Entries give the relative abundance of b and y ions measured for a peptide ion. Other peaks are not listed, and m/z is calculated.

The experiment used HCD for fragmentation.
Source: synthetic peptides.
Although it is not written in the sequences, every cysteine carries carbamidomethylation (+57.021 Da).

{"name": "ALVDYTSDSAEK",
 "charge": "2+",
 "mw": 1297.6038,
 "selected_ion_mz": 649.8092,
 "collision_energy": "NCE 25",
 "data": {"147.113": [30, "y1"],"185.128": [999, "b2"],"276.155": [23, "y2"],"284.197": [245, "b3"],"347.193": [23, "y3"],"369.169": [1, "y7²⁺"],"399.224": [166, "b4"],"434.225": [62, "y4"],"450.701": [49, "y8²⁺"],"508.214": [6, "y9²⁺"],"549.251": [95, "y5"],"557.749": [251, "y10²⁺"],"562.287": [69, "b5"],"614.291": [44, "y11²⁺"],"636.284": [233, "y6"],"663.335": [28, "b6"],"737.331": [409, "y7"],"750.367": [4, "b7"],"865.394": [5, "b8"],"900.395": [345, "y8"],"952.426": [3, "b9"],"1015.421": [788, "y9"],"1023.463": [3, "b10"],"1114.490": [516, "y10"],"1152.505": [5, "b11"],"1227.574": [4, "y11"]}}

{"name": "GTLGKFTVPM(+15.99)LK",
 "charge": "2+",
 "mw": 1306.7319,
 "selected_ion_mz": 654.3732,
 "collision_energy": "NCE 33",
 "data": {"147.113": [156, "y1"],"159.076": [71, "b2"],"260.197": [148, "y2"],"272.160": [28, "b3"],"329.182": [84, "b4"],"402.734": [11, "b8²⁺"],"407.232": [56, "y3"],"451.261": [35, "b9²⁺"],"457.277": [47, "b5"],"490.286": [84, "y8²⁺"],"504.285": [999, "y4"],"518.797": [132, "y9²⁺"],"524.778": [7, "b10²⁺"],"575.339": [114, "y10²⁺"],"581.320": [6, "b11²⁺"],"603.353": [117, "y5"],"604.345": [183, "b6"],"625.862": [39, "y11²⁺"],"704.401": [258, "y6"],"705.393": [143, "b7"],"804.461": [255, "b8"],"851.470": [451, "y7"],"901.514": [12, "b9"],"979.565": [55, "y8"],"1036.586": [140, "y9"],"1048.550": [33, "b10"],"1149.670": [18, "y10"],"1161.634": [12, "b11"]}}

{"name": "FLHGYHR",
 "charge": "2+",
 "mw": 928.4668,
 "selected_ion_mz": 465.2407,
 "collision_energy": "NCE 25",
 "data": {"175.119": [43, "y1"],"261.160": [26, "b2"],"335.164": [999, "y5²⁺"],"391.706": [184, "y6²⁺"],"398.219": [123, "b3"],"455.240": [27, "b4"],"532.263": [291, "y4"],"669.322": [240, "y5"]}}

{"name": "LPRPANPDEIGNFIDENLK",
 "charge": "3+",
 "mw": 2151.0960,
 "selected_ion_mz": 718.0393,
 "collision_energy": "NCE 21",
 "data": {"147.113": [48, "y1"],"260.197": [37, "y2"],"367.245": [32, "b3"],"373.719": [24, "b7²⁺"],"374.240": [66, "y3"],"431.233": [328, "b8²⁺"],"439.735": [50, "y7²⁺"],"495.754": [999, "b9²⁺"],"496.756": [220, "y8²⁺"],"503.282": [60, "y4"],"525.267": [89, "y9²⁺"],"552.296": [769, "b10²⁺"],"580.807": [365, "b11²⁺"],"581.809": [261, "y10²⁺"],"618.309": [379, "y5"],"637.828": [323, "b12²⁺"],"646.330": [36, "y11²⁺"],"649.378": [300, "b6"],"711.362": [521, "b13²⁺"],"731.393": [542, "y6"],"752.370": [190, "y13²⁺"],"767.904": [189, "b14²⁺"],"825.418": [58, "b15²⁺"],"861.458": [104, "b8"],"878.462": [250, "y7"],"889.939": [58, "b16²⁺"],"946.961": [47, "b17²⁺"],"990.500": [446, "b9"],"992.505": [346, "y8"],"1003.503": [61, "b18²⁺"],"1020.013": [167, "y18²⁺"],"1049.526": [736, "y9"],"1103.584": [102, "b10"],"1160.606": [41, "b11"],"1162.610": [138, "y10"],"1291.653": [59, "y11"]}}

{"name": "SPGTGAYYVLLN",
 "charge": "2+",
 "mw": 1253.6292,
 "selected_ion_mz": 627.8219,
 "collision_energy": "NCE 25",
 "data": {"133.061": [695, "y1"],"246.145": [376, "y2"],"797.346": [278, "b8"],"896.415": [986, "b9"],"1009.499": [999, "b10"],"1122.583": [206, "b11"]}}